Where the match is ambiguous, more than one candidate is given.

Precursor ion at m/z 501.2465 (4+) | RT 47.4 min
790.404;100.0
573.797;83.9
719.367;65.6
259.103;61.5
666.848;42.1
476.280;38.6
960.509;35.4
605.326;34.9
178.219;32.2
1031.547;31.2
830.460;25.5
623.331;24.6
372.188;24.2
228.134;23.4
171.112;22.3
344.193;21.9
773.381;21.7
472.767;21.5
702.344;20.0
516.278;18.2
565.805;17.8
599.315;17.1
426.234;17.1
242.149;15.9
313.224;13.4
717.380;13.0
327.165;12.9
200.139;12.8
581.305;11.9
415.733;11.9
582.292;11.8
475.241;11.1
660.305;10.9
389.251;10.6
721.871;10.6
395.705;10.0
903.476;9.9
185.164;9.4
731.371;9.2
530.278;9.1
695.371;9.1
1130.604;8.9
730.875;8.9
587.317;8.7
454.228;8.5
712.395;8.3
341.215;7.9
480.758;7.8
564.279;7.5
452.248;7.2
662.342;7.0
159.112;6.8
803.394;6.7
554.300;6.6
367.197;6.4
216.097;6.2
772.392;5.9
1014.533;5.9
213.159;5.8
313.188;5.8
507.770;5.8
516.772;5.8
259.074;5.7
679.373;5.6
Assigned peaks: y6++ at 472.767, y7++ at 530.278, y8++ at 573.797, y9++ at 623.331, y10++ at 666.848, y12++ at 730.875, y12-H2O++ at 721.871, y13-H2O++ at 803.394, y12++ isotope at 731.371
Top candidate: YSGAYGASVSDEELK[+114.0429]RR
ID confidence: fairly confident
Modifications: a diglycine remnant of ubiquitin on K15
Chemical formula: C84H132N26O31
Matched intensity: 19%
Backbone bonds with an ion: 6 of 16
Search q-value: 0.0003
Species: Homo sapiens
Neutral mass: 2000.957 Da

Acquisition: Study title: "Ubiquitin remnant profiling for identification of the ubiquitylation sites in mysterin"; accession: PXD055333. Organism: Homo sapiens. Recorded for this sample: strain: HEK293T; material: cells; genotype: mysterin RING finger mutant (H4014N) overexpression; extract: K-ε-GG ubiquitin remnant peptide enrichment. Protease for the digest: trypsin. Instrument: Orbitrap Fusion Lumos, HCD.